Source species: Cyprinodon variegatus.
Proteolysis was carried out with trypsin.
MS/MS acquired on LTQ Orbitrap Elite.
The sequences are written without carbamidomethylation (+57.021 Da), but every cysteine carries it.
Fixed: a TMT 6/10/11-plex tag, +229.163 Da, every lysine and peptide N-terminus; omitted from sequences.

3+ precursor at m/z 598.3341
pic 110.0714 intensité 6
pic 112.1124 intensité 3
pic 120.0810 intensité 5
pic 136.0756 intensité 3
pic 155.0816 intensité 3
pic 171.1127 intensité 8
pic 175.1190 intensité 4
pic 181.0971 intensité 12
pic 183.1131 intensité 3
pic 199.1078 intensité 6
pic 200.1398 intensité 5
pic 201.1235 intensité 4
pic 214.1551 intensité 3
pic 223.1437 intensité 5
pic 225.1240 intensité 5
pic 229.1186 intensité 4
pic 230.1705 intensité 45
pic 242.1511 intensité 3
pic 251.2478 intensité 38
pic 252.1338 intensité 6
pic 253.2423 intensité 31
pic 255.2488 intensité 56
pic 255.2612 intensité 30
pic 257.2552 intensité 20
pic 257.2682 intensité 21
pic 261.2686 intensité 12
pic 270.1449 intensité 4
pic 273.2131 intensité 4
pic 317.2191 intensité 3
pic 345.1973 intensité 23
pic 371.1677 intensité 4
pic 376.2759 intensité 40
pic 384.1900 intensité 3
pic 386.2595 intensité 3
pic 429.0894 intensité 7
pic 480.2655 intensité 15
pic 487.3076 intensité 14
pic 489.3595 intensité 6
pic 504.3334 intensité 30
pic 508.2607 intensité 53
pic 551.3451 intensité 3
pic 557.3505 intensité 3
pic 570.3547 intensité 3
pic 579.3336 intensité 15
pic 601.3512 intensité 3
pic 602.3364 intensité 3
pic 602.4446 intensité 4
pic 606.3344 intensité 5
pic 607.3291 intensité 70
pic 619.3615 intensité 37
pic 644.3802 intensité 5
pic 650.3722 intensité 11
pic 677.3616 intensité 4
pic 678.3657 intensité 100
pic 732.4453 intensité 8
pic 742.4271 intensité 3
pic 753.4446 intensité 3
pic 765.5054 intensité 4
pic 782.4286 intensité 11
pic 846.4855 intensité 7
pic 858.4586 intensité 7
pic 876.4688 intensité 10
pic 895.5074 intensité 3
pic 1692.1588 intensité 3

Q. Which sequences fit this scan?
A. DYVAPTANLDQK
Assignment confidence: confident, 99%

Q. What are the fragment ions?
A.
mz,ion
136.0756,imm. Y
171.1127,internal VA
181.0971,internal PT-H2O
199.1078,internal PT
201.1235,internal LD-CO
229.1186,internal LD
230.1705,cleaved tag
252.1338,internal APT-H2O
270.1449,internal APT
345.1973,b1
376.2759,y1
384.1900,internal PTAN
480.2655,a2
487.3076,y2-NH3
504.3334,y2
508.2607,b2
579.3336,a3
601.3512,y3-H2O
602.3364,y3-NH3
607.3291,b3
619.3615,y3
650.3722,a4
678.3657,b4
732.4453,y4
846.4855,y5
858.4586,b6-H2O
876.4688,b6

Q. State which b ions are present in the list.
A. b1, b2, b3, b4 and b6.